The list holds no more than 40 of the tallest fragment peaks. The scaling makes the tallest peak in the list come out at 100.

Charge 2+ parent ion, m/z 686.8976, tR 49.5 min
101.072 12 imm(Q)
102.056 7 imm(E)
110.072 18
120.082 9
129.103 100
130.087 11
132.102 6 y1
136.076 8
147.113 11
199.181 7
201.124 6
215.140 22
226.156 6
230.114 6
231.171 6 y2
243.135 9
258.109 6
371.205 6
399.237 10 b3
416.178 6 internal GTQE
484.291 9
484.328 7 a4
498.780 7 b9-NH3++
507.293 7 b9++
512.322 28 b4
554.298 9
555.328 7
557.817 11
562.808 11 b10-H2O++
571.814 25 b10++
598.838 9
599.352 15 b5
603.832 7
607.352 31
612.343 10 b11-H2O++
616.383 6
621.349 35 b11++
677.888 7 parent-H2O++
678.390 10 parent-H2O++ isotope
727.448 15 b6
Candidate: REIISKGTQEVL
Estimated confidence: 99%
Modified residues: none; Molecular formula: C59H105N17O20; Error: +6.2 ppm; Share of listed intensity explained: 42%; From protein: Leucine-rich repeat-containing protein 40 (LRRC40, Q9H9A6); Position in protein: 351-362; Protein's organism: Homo sapiens

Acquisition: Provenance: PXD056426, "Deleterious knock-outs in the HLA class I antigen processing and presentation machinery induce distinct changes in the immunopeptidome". The sample was obtained from Homo sapiens. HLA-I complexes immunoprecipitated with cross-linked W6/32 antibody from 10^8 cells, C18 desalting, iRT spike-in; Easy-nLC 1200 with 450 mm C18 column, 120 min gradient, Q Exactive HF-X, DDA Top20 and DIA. Conditions of this sample: strain: HAP1; material: cultured cells; extract: HLA class I immunopeptides (W6/32 immunoprecipitation). Protease digestion: not performed. Peptide fragmentation: HCD.